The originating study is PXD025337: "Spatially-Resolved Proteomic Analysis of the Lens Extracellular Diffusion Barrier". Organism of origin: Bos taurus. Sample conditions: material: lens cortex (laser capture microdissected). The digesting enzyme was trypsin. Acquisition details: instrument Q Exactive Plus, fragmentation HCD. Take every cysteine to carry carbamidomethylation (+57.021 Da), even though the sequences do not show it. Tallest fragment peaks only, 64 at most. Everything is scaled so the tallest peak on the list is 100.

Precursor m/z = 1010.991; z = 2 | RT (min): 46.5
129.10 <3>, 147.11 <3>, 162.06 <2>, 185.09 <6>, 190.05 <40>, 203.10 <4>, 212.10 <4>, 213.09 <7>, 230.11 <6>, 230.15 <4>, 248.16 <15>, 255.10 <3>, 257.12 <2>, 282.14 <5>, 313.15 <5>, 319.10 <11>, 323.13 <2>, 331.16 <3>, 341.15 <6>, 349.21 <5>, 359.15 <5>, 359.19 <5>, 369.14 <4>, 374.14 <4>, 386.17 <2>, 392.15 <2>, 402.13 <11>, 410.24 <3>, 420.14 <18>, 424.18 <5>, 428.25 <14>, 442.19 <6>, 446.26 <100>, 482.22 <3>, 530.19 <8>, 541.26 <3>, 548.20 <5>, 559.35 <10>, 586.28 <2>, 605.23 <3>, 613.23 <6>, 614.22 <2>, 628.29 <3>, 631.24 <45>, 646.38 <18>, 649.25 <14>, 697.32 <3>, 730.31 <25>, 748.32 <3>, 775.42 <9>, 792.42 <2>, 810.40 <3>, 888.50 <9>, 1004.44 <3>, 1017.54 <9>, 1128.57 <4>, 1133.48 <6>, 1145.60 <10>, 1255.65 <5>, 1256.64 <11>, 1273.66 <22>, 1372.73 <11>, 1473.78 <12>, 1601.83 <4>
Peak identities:
  147.11 y1
  248.16 y2
  349.21 y3
  446.26 y4
  559.35 y5
  646.38 y6
  775.42 y7
  888.50 y8
  1017.54 y9
  1145.60 y10
  1273.66 y11
  1372.73 y12
  1473.78 y13
  1601.83 y14
  190.05 b1
  319.10 b2
  420.14 b3
  548.20 b4
  649.25 b5
  748.32 b6
  1004.44 b8
  1133.48 b9
  129.10 y1-H2O
  230.15 y2-H2O
  428.25 y4-H2O
  1128.57 y10-NH3
  1255.65 y11-H2O
  1256.64 y11-NH3
  792.42 y14-H2O++
  255.10 b2-CH4SO
  402.13 b3-H2O
  530.19 b4-H2O
  631.24 b5-H2O
  730.31 b6-H2O
  162.06 a1
  392.15 a3
  185.09 TT-H2O internal
  203.10 TT internal
  212.10 TQ-H2O internal
  230.11 TQ internal
  257.12 QQ internal
  313.15 TQT-H2O internal
  331.16 TQT internal
  341.15 ETQ-H2O internal
  359.15 ETQ internal
  386.17 QQE internal
Ranked matches:
1) (+42.01)-M(+15.99)ETQTVQQELESLPTTK (confidence 0.99)
Modifications: acetylation on the N-terminus and oxidation on M1
Share of listed intensity explained: 89%
Order taken from the database: none